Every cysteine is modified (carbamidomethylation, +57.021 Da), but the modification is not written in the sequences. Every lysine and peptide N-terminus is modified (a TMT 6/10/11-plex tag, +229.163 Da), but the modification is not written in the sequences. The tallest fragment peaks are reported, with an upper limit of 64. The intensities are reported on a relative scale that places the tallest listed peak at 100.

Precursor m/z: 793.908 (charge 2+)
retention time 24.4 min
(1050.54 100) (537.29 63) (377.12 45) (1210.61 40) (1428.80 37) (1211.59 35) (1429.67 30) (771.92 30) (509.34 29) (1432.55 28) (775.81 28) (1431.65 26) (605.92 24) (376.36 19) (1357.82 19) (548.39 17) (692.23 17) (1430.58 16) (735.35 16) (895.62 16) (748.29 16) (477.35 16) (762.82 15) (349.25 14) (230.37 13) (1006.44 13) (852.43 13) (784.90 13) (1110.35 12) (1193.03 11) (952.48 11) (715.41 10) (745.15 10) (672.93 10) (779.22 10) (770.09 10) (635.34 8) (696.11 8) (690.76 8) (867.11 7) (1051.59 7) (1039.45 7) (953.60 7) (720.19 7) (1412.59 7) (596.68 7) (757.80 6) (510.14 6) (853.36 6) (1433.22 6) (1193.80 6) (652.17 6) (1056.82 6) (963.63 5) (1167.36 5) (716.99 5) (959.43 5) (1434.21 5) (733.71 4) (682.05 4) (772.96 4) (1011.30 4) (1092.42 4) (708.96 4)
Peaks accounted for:
  376.36 y1
  477.35 y2
  548.39 y3
  635.34 y4
  852.43 y6
  1050.54 y8
  1210.61 y9
  605.92 y9(2+)
  377.12 b1
  537.29 b2
  735.35 b4
  952.48 b6
  1039.45 b7
  1092.42 b8-H2O
  349.25 a1
  509.34 a2
  784.90 prec-H2O(2+)
  853.36 y6 iso1
  1051.59 y8 iso1
Matches:
  FCPTCGSATK - 0.99
PTMs: only the fixed ones; Molecular formula: C62[13C]8H113N15[15N]2O20S2; Backbone bonds with an ion: 7 of 9; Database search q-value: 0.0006; Organism: Mus musculus; Neutral mass: 1585.801 Da

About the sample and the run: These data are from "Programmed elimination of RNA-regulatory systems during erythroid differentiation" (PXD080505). Organisms in this study: Homo sapiens and Mus musculus. Conditions of this sample: material: sorted blood reticulocytes; method: TMT multiplexed, SPS-MS3 with FAIMS; fraction: BPRP fraction 12. Digestion enzyme: trypsin. Fragmentation technique: CID. Fragment tolerance: 0.5 m/z.